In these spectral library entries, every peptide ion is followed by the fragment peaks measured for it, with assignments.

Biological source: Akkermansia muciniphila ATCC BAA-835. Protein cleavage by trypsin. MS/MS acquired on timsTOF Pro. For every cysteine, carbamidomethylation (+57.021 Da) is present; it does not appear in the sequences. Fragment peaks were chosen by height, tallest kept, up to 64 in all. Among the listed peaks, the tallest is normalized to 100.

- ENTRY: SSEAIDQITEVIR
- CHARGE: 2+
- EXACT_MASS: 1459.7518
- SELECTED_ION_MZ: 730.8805
MZ,rel_int [%],annotation
202.094,4,
286.103,24,b(3)-H2O+
288.122,11,
288.199,13,
288.207,9,
304.111,19,b(3)+
314.172,4,internal-EAI
320.159,9,
322.163,7,
330.133,6,
357.138,10,b(4)-H2O+
357.148,4,
375.151,93,b(4)+
387.270,21,y(3)+
402.163,9,
411.184,4,
443.218,5,
460.238,16,a(5)+
470.217,13,
471.201,8,
488.233,45,b(5)+
490.176,4,
516.313,33,y(4)+
543.810,5,y(9)++
579.329,8,y(10)++
585.250,9,b(6)-H2O+
603.262,20,b(6)+
609.839,6,
610.340,11,
617.358,67,y(5)+
620.279,5,
632.311,5,
639.822,5,
652.327,8,
678.344,7,
698.363,5,
713.307,12,b(7)-H2O+
721.335,5,
723.860,7,
732.840,4,
747.387,5,
786.319,6,
816.401,6,
832.362,5,
840.475,8,
844.404,25,b(8)+
858.501,31,y(7)+
861.511,4,
957.492,6,
973.529,100,y(8)+
974.499,6,
993.477,5,
1086.614,30,y(9)+
1157.658,9,y(10)+
1246.508,5,
1246.545,6,
1268.668,6,y(11)-H2O+
1286.691,15,y(11)+
1295.643,5,
1424.730,8,
1442.723,19,
1459.551,9,
1460.750,74,precursor+
1461.618,39,
Match confidence: very strong, 99%

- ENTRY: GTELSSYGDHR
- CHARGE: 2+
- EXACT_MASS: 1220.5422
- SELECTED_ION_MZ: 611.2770
MZ,rel_int [%],annotation
270.108,11,b(3)-H2O+
288.120,12,b(3)+
312.157,2,
312.179,13,y(2)+
355.201,2,
357.138,1,
370.175,1,
381.179,4,
401.202,7,b(4)+
409.133,1,
427.202,3,y(3)+
458.717,1,y(8)-H2O++
484.225,14,y(4)+
488.231,5,b(5)+
523.213,1,
523.231,5,y(9)-H2O++
530.260,1,
532.244,7,y(9)++
557.252,2,b(6)-H2O+
571.747,1,
573.765,2,y(10)-H2O++
582.765,3,y(10)++
593.267,2,
593.762,3,
594.252,2,
607.225,1,
647.287,17,y(5)+
716.307,2,y(6)-H2O+
720.321,2,b(7)-H2O+
734.320,33,y(6)+
738.330,2,b(7)+
785.338,2,
803.325,5,
821.304,2,
821.351,71,y(7)+
822.319,1,
831.332,1,
861.421,1,
916.406,2,
934.434,20,y(8)+
1046.459,7,y(9)-NH3+
1063.479,10,y(9)+
1063.489,2,
1203.539,16,
1221.548,100,precursor+
Match confidence: very strong, 99%

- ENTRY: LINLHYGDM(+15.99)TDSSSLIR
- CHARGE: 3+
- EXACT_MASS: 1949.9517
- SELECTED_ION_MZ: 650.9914
MZ,rel_int [%],annotation
251.146,10,
262.139,9,
272.173,22,
280.131,11,
329.181,54,
341.215,14,b(3)+
440.650,11,
450.187,10,
488.316,33,y(4)+
495.234,11,
528.253,37,b(9)-H2O++
530.282,9,
531.237,10,
541.768,9,
547.716,10,
551.278,17,
558.298,34,
562.761,9,
566.268,14,
575.347,41,y(5)+
577.273,10,
578.771,9,b(10)-H2O++
591.360,9,b(5)+
597.965,9,
613.933,22,
623.987,12,
629.243,12,
633.981,10,
636.795,12,
641.989,13,
642.270,12,
645.291,13,b(11)++
645.654,11,
652.958,41,
662.380,79,y(6)+
665.342,11,
673.317,28,
680.008,21,
698.362,9,
700.311,9,
717.836,11,
749.831,13,
750.329,25,
777.408,57,y(7)+
819.041,10,
820.437,14,
841.381,9,
841.395,12,
859.401,68,
861.434,10,y(8)-NH3+
911.433,14,
928.479,9,
974.419,9,
976.427,13,
1097.498,19,
1300.621,100,
1301.683,23,
1379.608,19,
1610.741,28,y(14)+
1659.777,33,
1706.765,63,y(15)-H2O+
1724.780,58,y(15)+
1837.871,28,y(16)+
1936.840,24,
Match confidence: very strong, 99%